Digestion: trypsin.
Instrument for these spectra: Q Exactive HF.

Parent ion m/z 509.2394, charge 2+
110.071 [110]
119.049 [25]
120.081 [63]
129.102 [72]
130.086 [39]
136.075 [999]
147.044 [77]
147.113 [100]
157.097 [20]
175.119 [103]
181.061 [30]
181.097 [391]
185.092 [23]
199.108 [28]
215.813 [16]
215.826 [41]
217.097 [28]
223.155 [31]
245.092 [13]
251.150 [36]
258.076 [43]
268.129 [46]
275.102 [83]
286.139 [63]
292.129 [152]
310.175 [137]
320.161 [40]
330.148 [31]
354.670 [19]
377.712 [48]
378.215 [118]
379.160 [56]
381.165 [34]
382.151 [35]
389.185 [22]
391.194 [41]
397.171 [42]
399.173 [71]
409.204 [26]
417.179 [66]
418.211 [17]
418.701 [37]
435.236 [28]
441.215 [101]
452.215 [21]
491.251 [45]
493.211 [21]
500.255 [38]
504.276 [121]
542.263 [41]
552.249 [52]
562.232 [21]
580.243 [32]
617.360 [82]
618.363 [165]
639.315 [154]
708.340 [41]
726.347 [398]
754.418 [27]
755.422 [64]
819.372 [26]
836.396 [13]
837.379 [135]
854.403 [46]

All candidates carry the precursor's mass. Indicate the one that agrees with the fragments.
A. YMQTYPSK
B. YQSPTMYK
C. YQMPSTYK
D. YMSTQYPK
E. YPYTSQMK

B, namely YQSPTMYK.

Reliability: 99%
What each peak is: 136.075 imm. Y | 726.347 y6 | 181.097 int(PT-H2O) | 639.315 y5 | 292.129 b2 | 310.175 y2 | 837.379 y7-NH3 | 441.215 y3 | 147.113 y1 | 275.102 b2-NH3 | 129.102 y1-H2O | 417.179 int(SPTM) | 286.139 int(SPT) | 379.160 b3 | 268.129 int(SPT-H2O) | 854.403 y7 | 542.263 y4 | 708.340 y6-H2O | 320.161 y5^2 | 130.086 y1-NH3 | 418.701 y7-H2O^2 | 330.148 int(PTM) | 199.108 int(PT) | 185.092 int(SP) | 493.211 int(PTMY) | 157.097 int(SP-CO) | 354.670 y6-H2O^2 | 836.396 y7-H2O
Further peaks fit a co-eluting peptide: FNHLITDR/2 at m/z 508.27, with 175.119 y1 | 391.194 y3 | 504.276 y4 | 617.360 y5 | 754.418 y6